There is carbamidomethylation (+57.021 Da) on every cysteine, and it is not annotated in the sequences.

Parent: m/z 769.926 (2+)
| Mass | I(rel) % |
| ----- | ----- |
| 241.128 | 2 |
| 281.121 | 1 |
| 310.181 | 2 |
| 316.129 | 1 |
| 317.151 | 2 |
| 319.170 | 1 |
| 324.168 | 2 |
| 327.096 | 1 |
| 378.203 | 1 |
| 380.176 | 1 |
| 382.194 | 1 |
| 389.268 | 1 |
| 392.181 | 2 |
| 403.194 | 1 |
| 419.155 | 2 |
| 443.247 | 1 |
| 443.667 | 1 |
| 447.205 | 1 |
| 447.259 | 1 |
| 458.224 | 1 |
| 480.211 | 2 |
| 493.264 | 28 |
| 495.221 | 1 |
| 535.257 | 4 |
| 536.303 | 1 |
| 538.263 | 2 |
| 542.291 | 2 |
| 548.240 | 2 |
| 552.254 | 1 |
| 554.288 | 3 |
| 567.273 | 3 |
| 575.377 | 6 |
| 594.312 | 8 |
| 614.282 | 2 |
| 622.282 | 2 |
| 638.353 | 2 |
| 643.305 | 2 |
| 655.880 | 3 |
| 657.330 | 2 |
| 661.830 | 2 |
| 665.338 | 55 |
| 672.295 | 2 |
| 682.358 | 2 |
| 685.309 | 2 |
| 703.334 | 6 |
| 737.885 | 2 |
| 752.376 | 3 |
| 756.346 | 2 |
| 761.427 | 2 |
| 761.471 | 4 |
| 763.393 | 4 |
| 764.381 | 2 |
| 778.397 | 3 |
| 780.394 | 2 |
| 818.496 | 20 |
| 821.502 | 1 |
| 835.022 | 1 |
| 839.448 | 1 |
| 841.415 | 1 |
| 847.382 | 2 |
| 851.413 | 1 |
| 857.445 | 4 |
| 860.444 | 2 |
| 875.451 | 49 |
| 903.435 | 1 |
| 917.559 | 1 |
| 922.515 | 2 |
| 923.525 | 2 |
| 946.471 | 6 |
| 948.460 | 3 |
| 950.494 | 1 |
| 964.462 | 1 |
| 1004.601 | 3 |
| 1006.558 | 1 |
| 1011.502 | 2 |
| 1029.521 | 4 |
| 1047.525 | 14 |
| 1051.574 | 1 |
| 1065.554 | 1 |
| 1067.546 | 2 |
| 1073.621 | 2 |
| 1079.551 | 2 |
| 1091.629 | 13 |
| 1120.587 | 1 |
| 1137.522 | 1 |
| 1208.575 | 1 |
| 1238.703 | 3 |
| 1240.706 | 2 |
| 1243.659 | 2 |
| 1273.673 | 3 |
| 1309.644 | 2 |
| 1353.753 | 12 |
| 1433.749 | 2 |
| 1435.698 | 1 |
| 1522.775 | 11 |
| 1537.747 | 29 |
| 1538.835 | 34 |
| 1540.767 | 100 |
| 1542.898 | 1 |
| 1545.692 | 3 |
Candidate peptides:
#1 ASAAFSSVGSVITK[+86.0368]K - 25%
#2 ASAAFSSVGSVITKK[+86.0368] - 15%
#3 something else - 60%
These differ only in where the modification sits.
Interpreted peaks, assuming the first: {"535.257": "b6", "575.377": "y4", "622.282": "b7", "703.334": "b8-H2O", "761.471": "y6", "818.496": "y7", "847.382": "b10-H2O", "917.559": "y8", "946.471": "b11-H2O", "964.462": "b11", "1004.601": "y9", "1073.621": "y10-H2O", "1091.629": "y10", "1238.703": "y11", "1538.835": "p"}

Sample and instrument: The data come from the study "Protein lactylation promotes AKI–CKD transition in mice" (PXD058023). The sample originates from Mus musculus. Recorded for this sample: material: kidney. The sample was digested using trypsin. Acquired on timsTOF Pro. Fragments with a clear isotope pattern were recalculated as singly charged ions.